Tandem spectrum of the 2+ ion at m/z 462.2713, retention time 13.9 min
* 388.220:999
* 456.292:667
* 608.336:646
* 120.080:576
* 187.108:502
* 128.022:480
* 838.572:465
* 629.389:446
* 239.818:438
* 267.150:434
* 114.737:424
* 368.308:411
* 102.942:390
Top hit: FFLKPGSK, probability 90%
PTMs: none
Intensity explained: 36%
Bond coverage: 2 of 7
Protein: SufD family Fe-S cluster assembly protein (CPZ25_015610, A0A4V1GML2)
Position in protein: 116-123
Species: Eubacterium maltosivorans
Precursor neutral mass: 922.528 Da
Marked peaks:
ion	m/z
Imm-F	120.080
a2	267.150
y4	388.220
y6	629.389

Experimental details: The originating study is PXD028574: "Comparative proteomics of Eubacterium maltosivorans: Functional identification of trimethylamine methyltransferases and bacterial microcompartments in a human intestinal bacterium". The sample was taken from Eubacterium maltosivorans. Sample details: material: cells; medium: basal medium with 2.5 g/L peptone and 2.5 g/L yeast extract; treatment: carnitine; dose: 20 mM; time: late exponential phase. Digestion: trypsin. Precursors were fragmented using HCD; instrument: Orbitrap Exploris 480.